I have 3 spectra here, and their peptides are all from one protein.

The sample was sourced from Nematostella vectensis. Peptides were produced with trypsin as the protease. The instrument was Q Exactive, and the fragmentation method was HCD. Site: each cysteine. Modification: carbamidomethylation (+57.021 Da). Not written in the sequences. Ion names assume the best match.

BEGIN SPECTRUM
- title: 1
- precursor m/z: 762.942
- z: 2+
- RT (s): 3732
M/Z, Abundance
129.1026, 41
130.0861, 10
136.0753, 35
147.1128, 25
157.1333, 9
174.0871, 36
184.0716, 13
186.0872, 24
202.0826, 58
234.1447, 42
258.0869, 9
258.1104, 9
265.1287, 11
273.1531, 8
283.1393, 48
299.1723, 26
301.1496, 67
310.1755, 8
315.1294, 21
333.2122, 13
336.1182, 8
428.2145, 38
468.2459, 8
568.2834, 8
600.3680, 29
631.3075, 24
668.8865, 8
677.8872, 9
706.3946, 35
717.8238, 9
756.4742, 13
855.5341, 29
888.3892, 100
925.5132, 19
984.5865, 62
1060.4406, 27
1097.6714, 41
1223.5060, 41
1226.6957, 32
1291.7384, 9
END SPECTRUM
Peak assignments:
y1-H2O: 129.1026
y1-NH3: 130.0861
y1: 147.1128
internal GQ: 186.0872
y2: 234.1447
internal QE: 258.1104
b3: 299.1723
internal GQE: 315.1294
y3: 333.2122
b4: 428.2145
y6: 600.3680
y12-H2O 2+: 668.8865
y12 2+: 677.8872
y13 2+: 706.3946
y7: 756.4742
y8: 855.5341
b8: 925.5132
y9: 984.5865
y10: 1097.6714
y11: 1226.6957
b12: 1291.7384
Rank 1: IGQEIEVRPGIVSK (prob. 99%)

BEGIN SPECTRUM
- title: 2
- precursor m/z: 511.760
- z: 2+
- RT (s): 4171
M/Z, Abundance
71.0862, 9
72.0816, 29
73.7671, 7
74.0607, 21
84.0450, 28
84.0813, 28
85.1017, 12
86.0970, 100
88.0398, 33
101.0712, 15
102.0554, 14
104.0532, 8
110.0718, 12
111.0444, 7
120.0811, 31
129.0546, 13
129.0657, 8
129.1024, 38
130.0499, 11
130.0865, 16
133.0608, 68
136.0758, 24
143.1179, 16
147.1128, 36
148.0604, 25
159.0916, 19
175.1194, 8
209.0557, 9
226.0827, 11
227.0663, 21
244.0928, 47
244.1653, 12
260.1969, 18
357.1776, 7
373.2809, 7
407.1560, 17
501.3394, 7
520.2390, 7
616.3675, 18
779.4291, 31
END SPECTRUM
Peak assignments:
immonium Q-NH3: 84.0450
immonium K-NH3: 84.0813
immonium L/I: 86.0970
a1: 88.0398
immonium Q: 101.0712
y1-H2O: 129.1024
y1-NH3: 130.0865
immonium Y: 136.0758
y1: 147.1128
b2-H2O: 226.0827
b2-NH3: 227.0663
b2: 244.0928
y2: 260.1969
internal DQI: 357.1776
y3: 373.2809
b3: 407.1560
y4: 501.3394
internal YDQI: 520.2390
y5: 616.3675
y6: 779.4291
Rank 1: DQYDQILK (prob. 99%)

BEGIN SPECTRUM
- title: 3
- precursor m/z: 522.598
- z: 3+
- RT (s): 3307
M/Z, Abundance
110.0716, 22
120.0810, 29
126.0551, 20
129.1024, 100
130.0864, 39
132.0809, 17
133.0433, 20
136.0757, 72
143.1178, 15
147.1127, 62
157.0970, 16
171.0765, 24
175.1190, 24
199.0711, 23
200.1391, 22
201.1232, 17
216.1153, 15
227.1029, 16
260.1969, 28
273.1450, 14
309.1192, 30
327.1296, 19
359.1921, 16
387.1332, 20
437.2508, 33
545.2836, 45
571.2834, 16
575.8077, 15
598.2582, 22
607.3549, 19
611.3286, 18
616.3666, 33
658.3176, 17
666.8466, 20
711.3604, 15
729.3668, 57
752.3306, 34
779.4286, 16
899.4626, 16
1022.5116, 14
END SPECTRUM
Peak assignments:
y1-H2O: 129.1024
y1-NH3: 130.0864
immonium Y: 136.0757
y1: 147.1127
b2-H2O: 199.0711
y2: 260.1969
b3-H2O: 327.1296
y9 2+: 575.8077
y10 2+: 611.3286
y5: 616.3666
y11-NH3 2+: 666.8466
y6: 779.4286
y8: 1022.5116
Rank 1: ESQAKDQYDQILK (prob. 99%)

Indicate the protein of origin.
protein-synthesizing GTPase (NEMVEDRAFT_v1g187927, A7SBR9).

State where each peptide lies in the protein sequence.
ESQAKDQYDQILK (194-206), DQYDQILK (199-206), IGQEIEVRPGIVSK (287-300).

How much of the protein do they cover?
Together they cover 27 out of 466 residues (6%).